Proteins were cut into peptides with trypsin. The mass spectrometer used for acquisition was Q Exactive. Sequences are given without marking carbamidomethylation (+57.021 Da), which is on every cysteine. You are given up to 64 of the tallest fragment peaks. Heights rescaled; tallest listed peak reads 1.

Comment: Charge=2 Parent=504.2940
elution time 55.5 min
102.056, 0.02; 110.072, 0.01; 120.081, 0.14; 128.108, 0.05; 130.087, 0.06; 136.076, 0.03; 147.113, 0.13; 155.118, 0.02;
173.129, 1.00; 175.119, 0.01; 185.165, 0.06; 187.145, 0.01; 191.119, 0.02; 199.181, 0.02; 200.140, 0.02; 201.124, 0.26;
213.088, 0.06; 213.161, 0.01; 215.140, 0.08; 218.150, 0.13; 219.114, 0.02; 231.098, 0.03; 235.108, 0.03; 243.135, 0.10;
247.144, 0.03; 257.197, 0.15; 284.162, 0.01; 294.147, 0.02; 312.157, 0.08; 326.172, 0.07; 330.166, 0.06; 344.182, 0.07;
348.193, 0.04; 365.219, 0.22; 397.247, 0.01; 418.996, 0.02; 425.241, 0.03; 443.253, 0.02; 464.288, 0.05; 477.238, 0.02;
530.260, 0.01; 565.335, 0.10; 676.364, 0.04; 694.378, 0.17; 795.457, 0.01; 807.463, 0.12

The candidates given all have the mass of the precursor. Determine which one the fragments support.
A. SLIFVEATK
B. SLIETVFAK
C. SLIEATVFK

SLIETVFAK, labeled B.

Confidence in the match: 0.99
Fragment matches: y1 147.113, y2 218.150, y3 365.219, y4 464.288, y5 565.335, y6 694.378, y7 807.463, b2 201.124, b4 443.253, y1-NH3 130.087, y2-H2O 200.140, y3-NH3 348.193, y6-H2O 676.364, b4-H2O 425.241, a2 173.129, internal FA-CO 191.119, internal ET-H2O 213.088, internal IE-CO 215.140, internal FA 219.114, internal ET 231.098, internal IE 243.135, internal VF 247.144, internal ETV-H2O 312.157, internal IET-H2O 326.172, internal ETV 330.166, internal IET 344.182, internal ETVF 477.238, immonium E 102.056, immonium F 120.081